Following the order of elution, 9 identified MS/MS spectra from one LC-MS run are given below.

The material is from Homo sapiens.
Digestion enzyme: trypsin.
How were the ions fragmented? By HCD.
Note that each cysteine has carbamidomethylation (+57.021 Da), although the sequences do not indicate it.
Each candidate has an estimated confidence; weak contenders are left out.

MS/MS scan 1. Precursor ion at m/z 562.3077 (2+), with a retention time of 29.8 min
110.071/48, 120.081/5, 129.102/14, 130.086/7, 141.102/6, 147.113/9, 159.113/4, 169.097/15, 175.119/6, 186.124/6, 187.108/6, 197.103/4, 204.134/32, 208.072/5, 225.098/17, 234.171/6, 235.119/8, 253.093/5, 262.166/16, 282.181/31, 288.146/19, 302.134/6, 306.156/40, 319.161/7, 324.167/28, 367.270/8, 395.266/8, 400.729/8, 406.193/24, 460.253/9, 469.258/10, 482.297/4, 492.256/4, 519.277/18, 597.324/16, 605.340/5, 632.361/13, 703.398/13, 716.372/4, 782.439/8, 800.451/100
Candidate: VSHPALLSDGK 0.99
Theoretical neutral mass: 1122.6033 Da
Measured neutral mass: 1122.601 Da
Identified fragments: 800.45 -> y8 | 110.07 -> immonium H | 306.16 -> b3-H2O | 204.13 -> y2 | 282.18 -> internal PAL | 324.17 -> b3 | 406.19 -> y4 | 519.28 -> y5 | 225.10 -> internal SH | 597.32 -> internal PALLSD | 169.10 -> b2-H2O | 129.10 -> y1-H2O | 632.36 -> y6 | 703.40 -> y7 | 469.26 -> y9^2+ | 147.11 -> y1 | 460.25 -> y9-H2O^2+ | 395.27 -> internal PALL | 235.12 -> internal HP | 400.73 -> y8^2+ | 782.44 -> y8-H2O | 319.16 -> y3 | 130.09 -> y1-NH3 | 187.11 -> b2 | 302.13 -> y3-NH3 | 186.12 -> y2-H2O | 605.34 -> b6 | 197.10 -> internal SH-CO | 482.30 -> internal PALLS | 492.26 -> b5 | 159.11 -> a2

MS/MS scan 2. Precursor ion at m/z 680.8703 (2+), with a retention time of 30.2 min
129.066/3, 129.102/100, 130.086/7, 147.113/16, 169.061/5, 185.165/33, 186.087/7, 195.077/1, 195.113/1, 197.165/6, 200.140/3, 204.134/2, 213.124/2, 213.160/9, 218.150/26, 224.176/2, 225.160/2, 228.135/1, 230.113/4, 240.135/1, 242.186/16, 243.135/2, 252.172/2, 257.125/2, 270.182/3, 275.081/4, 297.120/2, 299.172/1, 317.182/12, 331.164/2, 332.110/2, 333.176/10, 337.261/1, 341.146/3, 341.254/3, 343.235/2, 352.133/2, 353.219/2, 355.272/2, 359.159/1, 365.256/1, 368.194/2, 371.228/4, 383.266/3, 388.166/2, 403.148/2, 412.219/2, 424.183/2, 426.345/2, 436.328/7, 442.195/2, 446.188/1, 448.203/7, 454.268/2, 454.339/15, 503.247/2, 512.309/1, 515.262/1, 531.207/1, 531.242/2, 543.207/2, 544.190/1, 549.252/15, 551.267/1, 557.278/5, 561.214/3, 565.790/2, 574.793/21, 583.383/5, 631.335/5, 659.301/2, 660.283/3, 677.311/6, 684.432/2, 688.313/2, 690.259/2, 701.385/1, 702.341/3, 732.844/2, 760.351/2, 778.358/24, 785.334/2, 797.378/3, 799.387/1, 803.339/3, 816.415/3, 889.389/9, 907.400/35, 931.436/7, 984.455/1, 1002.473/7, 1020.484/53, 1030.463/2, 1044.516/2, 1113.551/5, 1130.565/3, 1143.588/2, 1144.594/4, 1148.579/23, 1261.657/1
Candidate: VLKLETQTDDAK 0.99
Theoretical neutral mass: 1359.7246 Da
Measured neutral mass: 1359.726 Da
Identified fragments: 129.10 -> y1-H2O | 1020.48 -> y9 | 907.40 -> y8 | 185.17 -> a2 | 218.15 -> y2 | 778.36 -> y7 | 1148.58 -> y10 | 574.79 -> y10^2+ | 147.11 -> y1 | 242.19 -> internal LK | 549.25 -> y5 | 454.34 -> b4 | 333.18 -> y3 | 889.39 -> y8-H2O | 213.16 -> b2 | 448.20 -> y4 | 130.09 -> y1-NH3 | 436.33 -> b4-H2O | 1002.47 -> y9-H2O | 677.31 -> y6 | 631.34 -> y11^2+ | 583.38 -> b5 | 230.11 -> internal TQ | 371.23 -> internal KLE | 341.25 -> b3 | 660.28 -> y6-NH3 | 1130.57 -> y10-H2O | 341.15 -> internal ETQ-H2O | 200.14 -> y2-H2O | 565.79 -> y10-H2O^2+ | 1143.59 -> b10 | 426.35 -> a4 | 659.30 -> y6-H2O | 355.27 -> internal LKL | 684.43 -> b6 | 403.15 -> internal TDDA | 760.35 -> y7-H2O | 243.14 -> internal LE | 332.11 -> internal TDD | 531.24 -> y5-H2O | 353.22 -> internal KLE-H2O | 331.16 -> internal TQT | 359.16 -> internal ETQ | 1261.66 -> y11 | 446.19 -> internal TQTD

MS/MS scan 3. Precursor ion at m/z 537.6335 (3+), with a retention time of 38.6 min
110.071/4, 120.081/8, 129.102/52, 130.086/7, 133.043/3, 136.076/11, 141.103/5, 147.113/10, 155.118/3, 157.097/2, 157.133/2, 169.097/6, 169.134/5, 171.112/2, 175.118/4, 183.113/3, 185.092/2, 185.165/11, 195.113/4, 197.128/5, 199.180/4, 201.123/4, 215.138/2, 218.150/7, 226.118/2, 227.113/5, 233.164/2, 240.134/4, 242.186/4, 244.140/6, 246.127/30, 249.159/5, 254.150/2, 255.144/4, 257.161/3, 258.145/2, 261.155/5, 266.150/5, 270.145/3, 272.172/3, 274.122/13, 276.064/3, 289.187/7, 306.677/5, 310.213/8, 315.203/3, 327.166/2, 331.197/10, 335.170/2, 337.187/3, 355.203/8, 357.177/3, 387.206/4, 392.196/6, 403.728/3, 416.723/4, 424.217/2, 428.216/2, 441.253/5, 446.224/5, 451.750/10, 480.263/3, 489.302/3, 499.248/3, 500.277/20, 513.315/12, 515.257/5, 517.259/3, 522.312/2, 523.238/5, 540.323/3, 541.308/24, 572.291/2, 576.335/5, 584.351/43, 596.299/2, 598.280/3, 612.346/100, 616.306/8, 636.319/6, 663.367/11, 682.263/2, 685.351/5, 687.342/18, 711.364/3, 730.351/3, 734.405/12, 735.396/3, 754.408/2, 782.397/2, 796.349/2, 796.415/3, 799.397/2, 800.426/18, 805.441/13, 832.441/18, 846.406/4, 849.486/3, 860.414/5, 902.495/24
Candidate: SRPSLAPPAASSSLAAK 0.99
Theoretical neutral mass: 1609.8788 Da
Measured neutral mass: 1609.879 Da
Identified fragments: 612.35 -> b6 | 129.10 -> y1-H2O | 584.35 -> a6 | 902.50 -> y10 | 541.31 -> b5 | 500.28 -> y11^2+ | 805.44 -> y9 | 734.41 -> y8 | 513.32 -> a5 | 663.37 -> y7 | 451.75 -> y10^2+ | 147.11 -> y1 | 355.20 -> b7^2+ | 289.19 -> y3 | 218.15 -> y2 | 130.09 -> y1-NH3 | 244.14 -> b2 | 227.11 -> b2-NH3 | 576.34 -> y6 | 306.68 -> b6^2+ | 266.15 -> internal APP | 240.13 -> internal PAA | 201.12 -> y2-NH3 | 403.73 -> b8^2+ | 489.30 -> y5 | 337.19 -> internal APPA | 424.22 -> internal PPAAS | 327.17 -> internal PAAS

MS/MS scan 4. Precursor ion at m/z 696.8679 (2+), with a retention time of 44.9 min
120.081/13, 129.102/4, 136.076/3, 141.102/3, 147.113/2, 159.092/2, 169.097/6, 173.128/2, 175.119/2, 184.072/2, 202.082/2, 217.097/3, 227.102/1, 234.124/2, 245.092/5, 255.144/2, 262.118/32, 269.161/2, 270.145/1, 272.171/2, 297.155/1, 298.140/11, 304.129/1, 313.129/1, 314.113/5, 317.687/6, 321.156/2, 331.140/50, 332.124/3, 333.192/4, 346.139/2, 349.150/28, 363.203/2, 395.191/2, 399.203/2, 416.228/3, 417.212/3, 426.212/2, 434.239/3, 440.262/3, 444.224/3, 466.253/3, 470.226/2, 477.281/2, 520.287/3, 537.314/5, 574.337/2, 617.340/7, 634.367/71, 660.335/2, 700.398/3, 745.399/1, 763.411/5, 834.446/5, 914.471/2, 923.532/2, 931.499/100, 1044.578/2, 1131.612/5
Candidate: FNSIPAEPPPAPR 0.99
Theoretical neutral mass: 1391.7197 Da
Measured neutral mass: 1391.721 Da
Identified fragments: 931.50 -> y9 | 634.37 -> y6 | 331.14 -> b3-H2O | 262.12 -> b2 | 349.15 -> b3 | 120.08 -> immonium F | 298.14 -> internal PAE | 617.34 -> y6-NH3 | 317.69 -> y6^2+ | 169.10 -> internal PA | 1131.61 -> y11 | 537.31 -> y5 | 834.45 -> y8 | 763.41 -> y7 | 245.09 -> b2-NH3 | 444.22 -> b4-H2O | 332.12 -> b3-NH3 | 466.25 -> y9^2+ | 141.10 -> internal PA-CO | 520.29 -> y5-NH3 | 440.26 -> y4 | 272.17 -> y2 | 321.16 -> a3 | 234.12 -> a2 | 363.20 -> internal PPPA | 184.07 -> internal NS-H2O | 395.19 -> internal PAEP | 202.08 -> internal NS | 175.12 -> y1 | 255.14 -> y2-NH3 | 914.47 -> y9-NH3 | 1044.58 -> y10 | 227.10 -> internal EP | 745.40 -> y7-H2O

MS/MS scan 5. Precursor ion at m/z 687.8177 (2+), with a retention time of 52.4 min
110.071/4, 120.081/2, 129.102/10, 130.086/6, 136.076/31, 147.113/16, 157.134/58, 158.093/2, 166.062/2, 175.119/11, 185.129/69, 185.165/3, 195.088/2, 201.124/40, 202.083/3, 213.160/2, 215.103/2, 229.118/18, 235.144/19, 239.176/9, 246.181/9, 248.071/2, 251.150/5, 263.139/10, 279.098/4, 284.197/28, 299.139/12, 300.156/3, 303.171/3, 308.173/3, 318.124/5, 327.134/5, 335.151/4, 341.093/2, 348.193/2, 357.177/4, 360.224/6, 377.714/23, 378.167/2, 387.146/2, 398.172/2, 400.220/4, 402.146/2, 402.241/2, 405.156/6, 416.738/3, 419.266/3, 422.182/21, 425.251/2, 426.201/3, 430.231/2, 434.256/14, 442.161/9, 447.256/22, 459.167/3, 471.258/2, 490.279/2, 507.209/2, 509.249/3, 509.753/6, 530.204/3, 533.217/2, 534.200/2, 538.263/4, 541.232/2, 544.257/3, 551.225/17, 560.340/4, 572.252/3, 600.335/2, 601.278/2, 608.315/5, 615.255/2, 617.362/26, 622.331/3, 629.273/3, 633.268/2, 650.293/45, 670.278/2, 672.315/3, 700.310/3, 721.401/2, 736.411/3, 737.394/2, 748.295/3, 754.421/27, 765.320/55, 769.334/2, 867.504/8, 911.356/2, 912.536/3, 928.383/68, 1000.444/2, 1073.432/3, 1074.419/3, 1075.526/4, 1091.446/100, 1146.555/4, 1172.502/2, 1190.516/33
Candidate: ALVYYDVESCR 0.90
Theoretical neutral mass: 1373.6286 Da
Measured neutral mass: 1373.621 Da
Identified fragments: 1091.45 -> y8 | 185.13 -> b2 | 928.38 -> y7 | 157.13 -> a2 | 765.32 -> y6 | 650.29 -> y5 | 201.12 -> internal VE-CO | 1190.52 -> y9 | 136.08 -> immonium Y | 284.20 -> b3 | 447.26 -> b4 | 422.18 -> y3 | 235.14 -> internal VY-CO | 229.12 -> internal VE | 551.23 -> y4 | 299.14 -> internal YY-CO | 175.12 -> y1 | 263.14 -> internal VY | 442.16 -> internal YYD | 405.16 -> y3-NH3 | 318.12 -> y2-NH3 | 327.13 -> internal YY | 279.10 -> internal YD | 335.15 -> y2 | 1073.43 -> y8-H2O | 1074.42 -> y8-NH3 | 426.20 -> internal VYY | 748.30 -> y6-NH3 | 419.27 -> a4 | 185.17 -> internal LV-CO | 533.22 -> y4-H2O | 541.23 -> internal VYYD | 378.17 -> internal YDV | 215.10 -> internal DV | 633.27 -> y5-NH3 | 507.21 -> internal YDVE | 213.16 -> internal LV | 911.36 -> y7-NH3 | 534.20 -> y4-NH3 | 248.07 -> internal SC | 158.09 -> y1-NH3 | 1172.50 -> y9-H2O

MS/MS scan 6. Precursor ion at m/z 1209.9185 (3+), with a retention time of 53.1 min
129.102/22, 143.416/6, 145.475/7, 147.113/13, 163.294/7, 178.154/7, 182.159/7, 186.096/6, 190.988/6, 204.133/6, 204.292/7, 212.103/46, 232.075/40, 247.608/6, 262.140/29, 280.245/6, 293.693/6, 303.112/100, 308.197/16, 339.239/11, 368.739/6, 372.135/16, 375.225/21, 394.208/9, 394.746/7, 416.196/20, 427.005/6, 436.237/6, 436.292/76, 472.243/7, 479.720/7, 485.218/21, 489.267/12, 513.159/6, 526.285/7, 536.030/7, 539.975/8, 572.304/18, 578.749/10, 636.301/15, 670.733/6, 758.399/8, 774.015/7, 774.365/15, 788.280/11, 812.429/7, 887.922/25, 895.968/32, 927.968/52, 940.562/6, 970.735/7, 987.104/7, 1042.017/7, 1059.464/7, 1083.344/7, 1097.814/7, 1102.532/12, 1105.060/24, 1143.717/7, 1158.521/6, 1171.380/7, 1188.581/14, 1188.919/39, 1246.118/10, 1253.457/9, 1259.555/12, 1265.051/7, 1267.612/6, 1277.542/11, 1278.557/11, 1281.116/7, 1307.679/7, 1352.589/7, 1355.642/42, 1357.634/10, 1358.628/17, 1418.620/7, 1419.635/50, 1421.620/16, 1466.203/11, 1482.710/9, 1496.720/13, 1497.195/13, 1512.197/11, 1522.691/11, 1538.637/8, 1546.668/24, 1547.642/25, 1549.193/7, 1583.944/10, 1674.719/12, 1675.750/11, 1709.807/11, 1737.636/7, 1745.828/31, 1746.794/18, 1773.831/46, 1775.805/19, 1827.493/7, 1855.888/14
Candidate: ACALSIEESCRPGDKVPPIKPNAGEESVM[+15.9949]NLDK 0.90
Theoretical neutral mass: 3626.7379 Da
Measured neutral mass: 3626.734 Da
Identified fragments: 303.11 -> b3 | 436.29 -> internal PPIK | 927.97 -> y17^2+ | 1419.64 -> y13 | 1773.83 -> b16 | 1355.64 -> y13-CH4SO | 232.08 -> b2 | 1188.92 -> precursor-CH4SO^3+ 13C | 895.97 -> y17-CH4SO^2+ | 1745.83 -> a16 | 262.14 -> y2 | 1546.67 -> b14 | 1105.06 -> b20^2+ | 129.10 -> y1-H2O | 485.22 -> b5-H2O | 375.23 -> y3 | 416.20 -> b4 | 572.30 -> y5-CH4SO | 308.20 -> internal PPI | 774.37 -> y14^2+ | 636.30 -> y5 | 1188.58 -> precursor-CH4SO^3+ | 147.11 -> y1 | 1496.72 -> b28^2+ | 1259.56 -> b11-H2O | 489.27 -> y4 | 339.24 -> internal PIK | 1246.12 -> b23^2+ | 758.40 -> y7-CH4SO | 472.24 -> y4-NH3

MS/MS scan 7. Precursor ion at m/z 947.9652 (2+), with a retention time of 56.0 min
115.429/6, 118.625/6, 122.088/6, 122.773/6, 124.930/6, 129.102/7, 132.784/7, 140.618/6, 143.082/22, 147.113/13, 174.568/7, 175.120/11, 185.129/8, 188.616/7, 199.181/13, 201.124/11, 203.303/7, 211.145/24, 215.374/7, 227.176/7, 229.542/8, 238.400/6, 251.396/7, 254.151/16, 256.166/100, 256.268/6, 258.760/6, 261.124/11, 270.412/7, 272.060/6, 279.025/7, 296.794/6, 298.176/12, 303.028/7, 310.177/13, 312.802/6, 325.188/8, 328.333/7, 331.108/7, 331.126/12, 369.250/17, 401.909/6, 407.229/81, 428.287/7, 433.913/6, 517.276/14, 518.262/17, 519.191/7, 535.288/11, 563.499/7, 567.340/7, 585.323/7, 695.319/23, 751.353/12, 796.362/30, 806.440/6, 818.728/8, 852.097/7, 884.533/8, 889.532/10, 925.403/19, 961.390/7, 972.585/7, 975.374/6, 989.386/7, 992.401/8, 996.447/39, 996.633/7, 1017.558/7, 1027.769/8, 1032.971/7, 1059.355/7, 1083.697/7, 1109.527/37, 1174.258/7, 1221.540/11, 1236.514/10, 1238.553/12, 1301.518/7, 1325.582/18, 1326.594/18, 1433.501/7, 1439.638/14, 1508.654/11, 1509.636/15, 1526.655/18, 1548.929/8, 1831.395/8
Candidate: AALLSNSELAETCQPYK 0.99
Theoretical neutral mass: 1893.9142 Da
Measured neutral mass: 1893.916 Da
Identified fragments: 256.17 -> b3 | 407.23 -> y3 | 996.45 -> y8 | 1109.53 -> y9 | 796.36 -> y6 | 695.32 -> y5 | 143.08 -> b2 | 925.40 -> y7 | 518.26 -> y4-NH3 | 369.25 -> b4 | 1509.64 -> y13-NH3 | 1439.64 -> y12 | 517.28 -> y4-H2O | 199.18 -> internal LL-CO | 310.18 -> y2 | 147.11 -> y1 | 331.13 -> internal NSE | 1508.65 -> y13-H2O | 535.29 -> y4 | 261.12 -> internal PY | 201.12 -> internal LS | 1221.54 -> y10-NH3 | 185.13 -> internal AL | 227.18 -> internal LL | 129.10 -> y1-H2O

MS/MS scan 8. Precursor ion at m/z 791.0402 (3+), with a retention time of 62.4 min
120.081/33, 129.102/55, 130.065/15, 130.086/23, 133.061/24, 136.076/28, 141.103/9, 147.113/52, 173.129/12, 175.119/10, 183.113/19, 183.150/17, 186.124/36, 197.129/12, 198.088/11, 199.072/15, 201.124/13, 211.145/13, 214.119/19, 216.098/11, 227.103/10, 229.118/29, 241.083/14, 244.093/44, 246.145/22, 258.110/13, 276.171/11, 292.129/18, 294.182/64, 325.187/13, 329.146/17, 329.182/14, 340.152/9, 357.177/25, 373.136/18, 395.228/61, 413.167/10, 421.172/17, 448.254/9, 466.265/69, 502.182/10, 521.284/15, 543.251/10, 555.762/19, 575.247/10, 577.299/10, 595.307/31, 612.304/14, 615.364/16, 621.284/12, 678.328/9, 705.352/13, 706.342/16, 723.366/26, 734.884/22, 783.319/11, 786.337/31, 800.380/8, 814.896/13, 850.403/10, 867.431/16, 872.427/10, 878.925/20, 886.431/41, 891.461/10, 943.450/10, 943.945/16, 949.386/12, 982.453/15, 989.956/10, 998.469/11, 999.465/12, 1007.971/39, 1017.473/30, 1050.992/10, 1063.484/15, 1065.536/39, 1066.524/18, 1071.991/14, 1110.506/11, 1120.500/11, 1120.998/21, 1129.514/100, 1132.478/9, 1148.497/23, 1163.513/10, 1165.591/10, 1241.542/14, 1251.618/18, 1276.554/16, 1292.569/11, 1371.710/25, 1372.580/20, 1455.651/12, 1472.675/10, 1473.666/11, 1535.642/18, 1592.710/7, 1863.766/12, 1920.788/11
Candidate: IN[+0.9840]QEEQRPVQMMYQEATFK 0.99
Theoretical neutral mass: 2370.0984 Da
Measured neutral mass: 2370.099 Da
Identified fragments: 1129.51 -> y18^2+ | 466.27 -> y4 | 294.18 -> y2 | 395.23 -> y3 | 129.10 -> y1-H2O | 147.11 -> y1 | 244.09 -> internal N[+0.9840]Q | 886.43 -> y7 | 1007.97 -> y16^2+ | 120.08 -> immonium F | 595.31 -> y5 | 1017.47 -> y8 | 229.12 -> b2 | 136.08 -> immonium Y | 723.37 -> y6 | 357.18 -> b3 | 1148.50 -> y9 | 130.09 -> y1-NH3 | 1121.00 -> y18-NH3^2+ | 878.93 -> y14^2+ | 292.13 -> internal YQ | 373.14 -> internal N[+0.9840]QE | 329.15 -> internal QEA | 421.17 -> internal YQE | 1276.55 -> y10 | 943.95 -> y15^2+ 13C | 706.34 -> y6-NH3 | 1063.48 -> y17-NH3^2+ | 612.30 -> b10^2+ | 329.18 -> a3 | 1071.99 -> y17^2+ | 201.12 -> a2 | 814.90 -> y13^2+ | 705.35 -> y6-H2O | 258.11 -> internal QE | 325.19 -> internal PVQ | 1455.65 -> y12-NH3 | 999.47 -> y8-H2O | 197.13 -> internal PV | 1473.67 -> y12 13C | 1120.50 -> y18-H2O^2+ | 276.17 -> y2-H2O | 216.10 -> internal N[+0.9840]Q-CO | 943.45 -> y15^2+ | 577.30 -> y5-H2O | 1472.68 -> y12 | 543.25 -> internal EEQR | 448.25 -> y4-H2O | 340.15 -> b3-NH3

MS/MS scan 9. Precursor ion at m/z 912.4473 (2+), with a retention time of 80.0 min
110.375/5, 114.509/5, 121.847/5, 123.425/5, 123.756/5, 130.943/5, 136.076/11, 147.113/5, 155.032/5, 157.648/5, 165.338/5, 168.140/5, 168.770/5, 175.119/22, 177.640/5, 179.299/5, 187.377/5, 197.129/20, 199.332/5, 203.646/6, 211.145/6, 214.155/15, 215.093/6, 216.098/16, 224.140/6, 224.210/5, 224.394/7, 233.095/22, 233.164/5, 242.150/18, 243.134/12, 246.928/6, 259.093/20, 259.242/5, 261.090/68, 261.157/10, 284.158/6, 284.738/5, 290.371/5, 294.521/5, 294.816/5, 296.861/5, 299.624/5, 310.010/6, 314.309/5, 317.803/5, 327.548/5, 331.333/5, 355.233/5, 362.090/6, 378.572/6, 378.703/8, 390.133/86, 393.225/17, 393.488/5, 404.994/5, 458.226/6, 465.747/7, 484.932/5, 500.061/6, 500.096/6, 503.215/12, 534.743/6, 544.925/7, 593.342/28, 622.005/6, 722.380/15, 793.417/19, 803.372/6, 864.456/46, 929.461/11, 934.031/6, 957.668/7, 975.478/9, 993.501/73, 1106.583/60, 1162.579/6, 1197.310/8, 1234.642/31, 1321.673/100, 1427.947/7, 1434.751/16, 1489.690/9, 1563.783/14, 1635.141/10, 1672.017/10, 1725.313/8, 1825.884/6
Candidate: MEEISQLEAAESIAFR 0.99
Theoretical neutral mass: 1822.8771 Da
Measured neutral mass: 1822.880 Da
Identified fragments: 1321.67 -> y12 | 390.13 -> b3 | 993.50 -> y9 | 261.09 -> b2 | 1106.58 -> y10 | 864.46 -> y8 | 1234.64 -> y11 | 593.34 -> y5 | 175.12 -> y1 | 233.10 -> a2 | 259.09 -> internal EE | 793.42 -> y7 | 242.15 -> internal QL | 393.23 -> y3 | 1434.75 -> y13 | 216.10 -> internal SQ | 722.38 -> y6 | 214.16 -> internal QL-CO | 1563.78 -> y14 | 503.22 -> b4 | 243.13 -> internal EI | 975.48 -> y9-H2O | 458.23 -> internal EISQ